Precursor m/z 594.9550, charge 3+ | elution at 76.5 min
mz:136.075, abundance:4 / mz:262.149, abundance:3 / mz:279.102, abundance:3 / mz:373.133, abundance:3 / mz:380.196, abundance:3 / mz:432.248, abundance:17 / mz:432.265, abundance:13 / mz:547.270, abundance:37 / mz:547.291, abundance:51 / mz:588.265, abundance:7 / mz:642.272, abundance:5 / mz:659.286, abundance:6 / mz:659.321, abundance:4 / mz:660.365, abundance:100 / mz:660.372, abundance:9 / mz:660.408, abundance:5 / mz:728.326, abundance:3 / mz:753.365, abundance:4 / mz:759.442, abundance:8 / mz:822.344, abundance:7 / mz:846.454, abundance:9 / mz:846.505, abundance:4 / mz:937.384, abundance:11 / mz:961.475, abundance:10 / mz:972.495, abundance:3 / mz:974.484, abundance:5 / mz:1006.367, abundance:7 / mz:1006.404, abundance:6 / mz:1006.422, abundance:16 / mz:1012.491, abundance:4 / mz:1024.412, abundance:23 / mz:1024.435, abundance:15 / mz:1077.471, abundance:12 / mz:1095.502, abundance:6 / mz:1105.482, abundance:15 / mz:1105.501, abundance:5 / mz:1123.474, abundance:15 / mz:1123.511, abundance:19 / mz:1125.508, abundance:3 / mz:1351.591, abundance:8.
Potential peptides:
1. SKDQEAYDSVIDGLSR: high, 90%
Molecular formula: C74H119N21O30 | Calculated monoisotopic mass: 1781.8432 Da | Error: -0.0 ppm | Share of listed intensity explained: 63% | Source protein: Receptor Mediated Endocytosis (D915_007309, A0A4E0R247) | Observed mass: 1781.843 Da
Fragment matches:
mz,ion
660.37,y6+
547.29,y5+
1024.41,b9+
432.25,y4+
1123.47,b10+
1105.48,b10-H2O+
937.38,b8+
961.48,y9+
846.45,y8+
759.44,y7+
1351.59,b12+
822.34,b7+
588.27,b5+
1006.40,b9-H2O+
659.29,b6+
642.27,b6-NH3+
136.08,Imm-Y
373.13,int(DQE)
262.15,y2+

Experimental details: Derived from Fasciola hepatica. Experimental condition: material: extracellular vesicles from excretory-secretory products; time: adult stage, 5 h culture; extract: gravity flow dialysis isolation. Proteins were cut into peptides with trypsin.